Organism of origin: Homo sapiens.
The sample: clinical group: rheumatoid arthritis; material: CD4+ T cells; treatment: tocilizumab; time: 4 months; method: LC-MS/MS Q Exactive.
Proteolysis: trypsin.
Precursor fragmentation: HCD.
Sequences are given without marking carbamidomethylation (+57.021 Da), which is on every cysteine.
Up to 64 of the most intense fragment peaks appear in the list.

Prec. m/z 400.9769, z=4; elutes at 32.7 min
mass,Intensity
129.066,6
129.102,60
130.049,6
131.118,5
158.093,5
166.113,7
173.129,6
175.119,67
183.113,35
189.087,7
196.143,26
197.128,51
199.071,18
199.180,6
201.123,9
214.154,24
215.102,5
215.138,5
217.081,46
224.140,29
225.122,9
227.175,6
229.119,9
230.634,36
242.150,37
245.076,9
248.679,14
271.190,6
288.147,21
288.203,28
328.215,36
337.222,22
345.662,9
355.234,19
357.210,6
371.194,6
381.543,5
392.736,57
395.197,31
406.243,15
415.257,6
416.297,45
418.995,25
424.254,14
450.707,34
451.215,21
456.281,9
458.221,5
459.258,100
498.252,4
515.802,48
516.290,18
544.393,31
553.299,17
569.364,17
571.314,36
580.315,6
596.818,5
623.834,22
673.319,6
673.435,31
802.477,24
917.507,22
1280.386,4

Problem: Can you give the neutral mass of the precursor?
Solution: (m/z − 1.00728) × 4 = 1599.878 Da.

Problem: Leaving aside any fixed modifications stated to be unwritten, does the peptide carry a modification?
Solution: The answer is no.

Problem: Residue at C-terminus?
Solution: Arginine [R].

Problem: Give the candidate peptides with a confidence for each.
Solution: QLLSELDEEKKIR (prob. 0.99)

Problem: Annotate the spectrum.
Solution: y(7)^2 459.258 | y(1) 175.119 | y(6)-18^2 392.736 | y(8)^2 515.802 | internal SE 217.081 | y(3) 416.297 | b(2) 242.150 | b(5) 571.314 | y(5)-18^2 328.215 | internal LS-18 183.113 | y(4) 544.393 | y(5) 673.435 | b(2)-18 224.140 | y(2) 288.203 | a(2) 214.154 | y(6) 802.477 | y(7) 917.507 | y(5)^2 337.222 | y(10)^2 623.834 | b(3) 355.234 | internal SE-18 199.071 | b(5)-18 553.299 | b(4)-18 424.254 | internal DE 245.076 | b(2)-17 225.122 | internal LS 201.123 | internal LD 229.119 | internal SE-28 189.087 | y(9)^2 580.315 | internal LS-28 173.129 | internal LL-28 199.180 | internal LL 227.175 | y(1)-17 158.093

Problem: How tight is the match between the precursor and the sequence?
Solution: The error is -2.9 ppm, given a calculated m/z of 400.9781.

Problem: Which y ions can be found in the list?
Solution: y1, y2, y3, y4, y5, y6, y7, y8, y9 and y10.

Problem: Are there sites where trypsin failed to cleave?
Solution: Missed sites: 2, after K10 and K11.